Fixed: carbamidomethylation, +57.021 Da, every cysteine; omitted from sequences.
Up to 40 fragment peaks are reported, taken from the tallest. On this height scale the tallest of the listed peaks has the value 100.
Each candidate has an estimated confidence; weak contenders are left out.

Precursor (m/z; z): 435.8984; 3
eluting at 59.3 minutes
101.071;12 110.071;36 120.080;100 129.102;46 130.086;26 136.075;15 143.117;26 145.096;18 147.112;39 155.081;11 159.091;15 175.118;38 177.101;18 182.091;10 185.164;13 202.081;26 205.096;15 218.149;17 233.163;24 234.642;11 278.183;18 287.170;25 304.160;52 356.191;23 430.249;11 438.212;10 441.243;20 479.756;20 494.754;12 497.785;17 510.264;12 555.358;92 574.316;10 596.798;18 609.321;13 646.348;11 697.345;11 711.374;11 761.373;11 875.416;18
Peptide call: IGFLNDKVDER, probability 0.99
Backbone bonds with an ion: 7 of 10
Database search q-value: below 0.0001
Neutral mass: 1304.673 Da
Order not fixed by the main ion series: G2-F3, K7-D9
Labelled peaks:
m/z 175.118: y1
m/z 304.160: y2
m/z 646.348: y5
m/z 761.373: y6
m/z 875.416: y7
m/z 438.212: y7^2
m/z 494.754: y8^2
m/z 596.798: y10^2
m/z 143.117: a2
m/z 120.080: F immonium

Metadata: Taxonomy: Sparus aurata. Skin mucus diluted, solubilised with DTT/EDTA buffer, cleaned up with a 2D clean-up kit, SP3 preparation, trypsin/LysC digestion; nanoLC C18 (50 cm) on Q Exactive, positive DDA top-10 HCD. Experimental condition: material: skin mucus; treatment: hypoxia. Enzyme: trypsin. Mass spectrometer: Q Exactive.